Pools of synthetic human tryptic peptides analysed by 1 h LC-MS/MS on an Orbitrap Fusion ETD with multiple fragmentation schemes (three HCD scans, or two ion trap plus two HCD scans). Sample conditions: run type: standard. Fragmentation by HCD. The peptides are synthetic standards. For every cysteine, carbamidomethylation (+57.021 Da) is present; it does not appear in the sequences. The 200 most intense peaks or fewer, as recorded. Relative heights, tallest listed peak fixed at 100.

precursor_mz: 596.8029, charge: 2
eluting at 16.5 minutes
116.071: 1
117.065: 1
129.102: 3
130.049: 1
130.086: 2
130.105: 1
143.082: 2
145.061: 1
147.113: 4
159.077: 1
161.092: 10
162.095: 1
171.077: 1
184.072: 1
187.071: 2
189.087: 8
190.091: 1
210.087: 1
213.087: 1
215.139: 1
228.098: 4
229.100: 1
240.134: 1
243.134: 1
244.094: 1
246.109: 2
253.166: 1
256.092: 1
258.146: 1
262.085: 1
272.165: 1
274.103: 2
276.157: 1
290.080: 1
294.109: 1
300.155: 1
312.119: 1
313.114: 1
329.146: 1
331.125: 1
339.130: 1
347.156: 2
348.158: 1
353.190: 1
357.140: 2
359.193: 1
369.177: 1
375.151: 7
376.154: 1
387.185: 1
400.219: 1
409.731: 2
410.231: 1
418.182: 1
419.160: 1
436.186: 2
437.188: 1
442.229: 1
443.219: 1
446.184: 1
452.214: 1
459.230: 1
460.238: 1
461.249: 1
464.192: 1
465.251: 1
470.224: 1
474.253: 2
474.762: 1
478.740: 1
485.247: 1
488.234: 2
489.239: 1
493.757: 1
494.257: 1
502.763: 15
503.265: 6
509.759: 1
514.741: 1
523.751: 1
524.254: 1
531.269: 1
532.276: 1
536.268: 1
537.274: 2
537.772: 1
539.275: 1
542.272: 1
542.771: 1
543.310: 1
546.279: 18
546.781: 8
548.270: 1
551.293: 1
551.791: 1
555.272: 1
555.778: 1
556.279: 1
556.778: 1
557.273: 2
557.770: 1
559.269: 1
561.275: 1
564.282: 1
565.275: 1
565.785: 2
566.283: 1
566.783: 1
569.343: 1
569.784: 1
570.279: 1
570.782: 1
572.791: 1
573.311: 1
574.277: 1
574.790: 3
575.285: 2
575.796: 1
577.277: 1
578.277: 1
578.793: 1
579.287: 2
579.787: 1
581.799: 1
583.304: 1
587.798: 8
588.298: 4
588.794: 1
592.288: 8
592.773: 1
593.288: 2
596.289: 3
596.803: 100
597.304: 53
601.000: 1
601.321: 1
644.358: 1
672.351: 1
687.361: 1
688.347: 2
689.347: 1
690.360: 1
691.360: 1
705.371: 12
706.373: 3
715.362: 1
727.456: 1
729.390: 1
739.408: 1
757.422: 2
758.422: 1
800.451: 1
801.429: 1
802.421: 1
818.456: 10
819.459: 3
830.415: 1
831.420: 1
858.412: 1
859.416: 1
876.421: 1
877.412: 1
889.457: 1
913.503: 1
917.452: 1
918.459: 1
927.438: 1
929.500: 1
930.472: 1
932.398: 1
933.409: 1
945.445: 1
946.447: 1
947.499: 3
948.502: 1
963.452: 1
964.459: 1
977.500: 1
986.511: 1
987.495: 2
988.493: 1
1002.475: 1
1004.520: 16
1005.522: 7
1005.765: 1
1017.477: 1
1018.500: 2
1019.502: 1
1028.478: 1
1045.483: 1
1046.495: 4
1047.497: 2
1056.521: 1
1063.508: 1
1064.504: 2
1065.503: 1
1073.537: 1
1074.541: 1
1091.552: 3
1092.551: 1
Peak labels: 147.113 is y1; 276.157 is y2; 436.186 is y3; 592.288 is y4; 705.371 is y5; 353.190 is y5 2+; 818.456 is y6; 409.731 is y6 2+; 947.499 is y7; 474.253 is y7 2+; 1004.520 is y8; 502.763 is y8 2+; 1091.552 is y9; 546.279 is y9 2+; 189.087 is b2; 246.109 is b3; 375.151 is b4; 488.234 is b5; 601.321 is b6; 757.422 is b7; 917.452 is b8; 459.230 is b8 2+; 1046.495 is b9; 523.751 is b9 2+; 129.102 is y1-H2O; 130.086 is y1-NH3; 258.146 is y2-H2O; 419.160 is y3-NH3; 574.277 is y4-H2O; 687.361 is y5-H2O; 688.347 is y5-NH3; 800.451 is y6-H2O; 801.429 is y6-NH3; 930.472 is y7-NH3; 465.251 is y7-H2O 2+; 986.511 is y8-H2O; 987.495 is y8-NH3; 493.757 is y8-H2O 2+; 1073.537 is y9-H2O; 537.274 is y9-H2O 2+; 171.077 is b2-H2O; 228.098 is b3-H2O; 357.140 is b4-H2O; 470.224 is b5-H2O; 583.304 is b6-H2O; 739.408 is b7-H2O; 1028.478 is b9-H2O; 514.741 is b9-H2O 2+; 161.092 is a2; 347.156 is a4; 460.238 is a5; 889.457 is a8; 1018.500 is a9; 587.798 is prec-H2O 2+; 596.803 is prec 2+; 117.065 is SG-CO internal; 145.061 is SG internal; 159.077 is GE-CO internal; 187.071 is GE internal; 215.139 is EI-CO internal; 243.134 is EI internal; 256.092 is SGE-H2O internal; 262.085 is CE-CO internal; 274.103 is SGE internal; 290.080 is CE internal; 300.155 is GEI internal; 387.185 is SGEI internal; 446.184 is RCE internal; 543.310 is IIRC internal; 559.269 is IRCE internal; 130.105 is y1-H2O isotope; 162.095 is a2 isotope; 190.091 is b2 isotope; 229.100 is b3-H2O isotope; 348.158 is a4 isotope; 376.154 is b4 isotope; 410.231 is y6 2+ isotope; 437.188 is y3 isotope; 489.239 is b5 isotope; 494.257 is y8-H2O 2+ isotope; 503.265 is y8 2+ isotope; 524.254 is b9 2+ isotope; 537.772 is y9-H2O 2+ isotope; 546.781 is y9 2+ isotope; 588.298 is prec-H2O 2+ isotope; 588.794 is prec-H2O 2+ 2nd isotope; 593.288 is y4 isotope; 597.304 is prec 2+ isotope; 689.347 is y5-NH3 isotope; 706.373 is y5 isotope; 758.422 is b7 isotope; 819.459 is y6 isotope; 918.459 is b8 isotope; 948.502 is y7 isotope; 988.493 is y8-NH3 isotope; 1005.522 is y8 isotope; 1019.502 is a9 isotope; 1047.497 is b9 isotope; 1092.551 is y9 isotope
Sequences that fit:
1) TSGEIIRCEK, probability 99%
Modified residues: only the fixed ones; Molecular formula: C48H85N15O18S; Theoretical neutral mass: 1191.5918 Da; Precursor error: -0.4 ppm; Explained intensity: 88%; Bond coverage: 9 of 9; Neutral mass: 1191.591 Da; Order not shown by the fragments: none